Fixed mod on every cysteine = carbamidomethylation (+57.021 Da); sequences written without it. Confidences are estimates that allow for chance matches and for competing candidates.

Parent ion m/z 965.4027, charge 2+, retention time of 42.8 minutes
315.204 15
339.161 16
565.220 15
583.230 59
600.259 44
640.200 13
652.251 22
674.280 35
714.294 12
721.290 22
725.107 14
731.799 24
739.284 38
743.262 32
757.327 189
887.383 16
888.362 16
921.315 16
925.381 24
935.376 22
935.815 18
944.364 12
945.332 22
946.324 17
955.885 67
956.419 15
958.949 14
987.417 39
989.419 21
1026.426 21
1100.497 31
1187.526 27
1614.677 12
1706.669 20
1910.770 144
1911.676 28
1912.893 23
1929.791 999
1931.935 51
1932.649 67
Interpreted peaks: b3 at 339.161 | b5-18 at 565.220 | b5 at 583.230 | y11^2 at 674.280 | y12^2 at 731.799 | b6 at 743.262 | y6 at 757.327 | b8-18 at 925.381 | y8 at 987.417 | b9-18 at 1026.426 | y9 at 1100.497 | y10 at 1187.526 | parent at 1929.791
ID: [Gln->pyro-Glu]-QLNEDCSLTEPCDHTK
Est. probability: 90%
Modified residues: cyclisation to pyroglutamate on the N-terminus
Chemical formula: C77H120N22O32S2
Backbone bonds with an ion: 7 of 15
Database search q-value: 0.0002
Measured neutral mass: 1928.791 Da
Residues whose order the peaks leave open: Q1-N3, T9-E10, P11-K16

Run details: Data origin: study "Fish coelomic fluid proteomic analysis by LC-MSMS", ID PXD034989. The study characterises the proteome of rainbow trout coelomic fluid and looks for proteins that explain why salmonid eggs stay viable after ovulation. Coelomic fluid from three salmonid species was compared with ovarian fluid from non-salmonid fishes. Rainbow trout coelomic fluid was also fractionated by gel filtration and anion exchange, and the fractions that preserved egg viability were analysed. Proteolytic enzyme: trypsin. MS/MS acquired on timsTOF Pro.